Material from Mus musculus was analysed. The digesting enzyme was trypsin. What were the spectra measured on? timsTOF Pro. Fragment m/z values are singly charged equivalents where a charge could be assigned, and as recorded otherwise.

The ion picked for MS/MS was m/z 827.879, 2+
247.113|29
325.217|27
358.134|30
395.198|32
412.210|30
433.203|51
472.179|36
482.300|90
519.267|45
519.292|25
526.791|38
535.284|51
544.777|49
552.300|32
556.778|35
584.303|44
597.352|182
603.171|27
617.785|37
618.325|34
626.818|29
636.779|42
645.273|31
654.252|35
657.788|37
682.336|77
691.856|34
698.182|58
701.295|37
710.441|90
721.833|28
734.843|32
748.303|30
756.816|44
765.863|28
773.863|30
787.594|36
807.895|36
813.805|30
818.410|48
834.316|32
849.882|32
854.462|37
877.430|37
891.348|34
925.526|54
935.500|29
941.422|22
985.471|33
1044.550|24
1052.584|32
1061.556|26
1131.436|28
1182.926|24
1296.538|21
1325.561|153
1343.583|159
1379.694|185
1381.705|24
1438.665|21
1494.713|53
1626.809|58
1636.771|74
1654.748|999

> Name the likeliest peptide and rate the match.
C[Carbamidomethyl]DPDDQDVIHTALR [99%]

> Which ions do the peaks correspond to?
  597.352 y5
  710.441 y6
  1052.584 y9
  526.791 y9++
  584.303 y10++
  1379.694 y12
  1494.713 y13
  603.171 b5
  1296.538 b11
  1654.748 precursor

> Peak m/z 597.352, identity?
The annotation at m/z 597.352 is y5, which stands for the last 5 residues (HTALR), charge 1+.

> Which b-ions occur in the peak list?
b5 and b11.